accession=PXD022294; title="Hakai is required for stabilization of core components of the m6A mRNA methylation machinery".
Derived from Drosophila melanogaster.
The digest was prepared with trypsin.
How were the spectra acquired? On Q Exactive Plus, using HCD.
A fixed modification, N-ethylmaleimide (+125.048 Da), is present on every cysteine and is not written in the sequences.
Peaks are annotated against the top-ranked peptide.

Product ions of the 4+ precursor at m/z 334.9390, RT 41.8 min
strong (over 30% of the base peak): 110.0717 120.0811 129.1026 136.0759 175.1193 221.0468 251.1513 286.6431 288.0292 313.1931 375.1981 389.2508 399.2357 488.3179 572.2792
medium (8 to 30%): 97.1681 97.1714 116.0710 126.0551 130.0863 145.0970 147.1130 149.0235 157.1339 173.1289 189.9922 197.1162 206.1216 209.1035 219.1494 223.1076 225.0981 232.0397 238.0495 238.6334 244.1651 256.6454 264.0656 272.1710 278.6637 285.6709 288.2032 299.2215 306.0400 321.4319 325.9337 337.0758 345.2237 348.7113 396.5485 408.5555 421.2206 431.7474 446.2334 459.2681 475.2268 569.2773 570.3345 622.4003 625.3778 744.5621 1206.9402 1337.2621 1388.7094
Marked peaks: y1 +R at 175.1193 | y2 +I at 288.2032 | y3 +T at 389.2508 | y4 +V at 488.3179 | y5 +H at 625.3778 | y5(2+) at 313.1931 | y6(2+) +A at 348.7113 | y7(2+) +T at 399.2357 | y11(3+) at 408.5555 | b2 +LH at 251.1513 | b4-H2O at 421.2206 | imm(H) at 110.0717
Sequences that fit:
1. LHSTTTAHVTIR - confident
Modifications: none; Chemical formula: C57H97N19O18; Error: +0.7 ppm; Matched intensity: 33%; Backbone bonds with an ion: 9 of 11; From protein: Fat-like cadherin-related tumor suppressor homolog (kug, Q9VW71); Residues: 1910-1921; Measured neutral mass: 1335.727 Da; Residues whose order the peaks leave open: S3-T5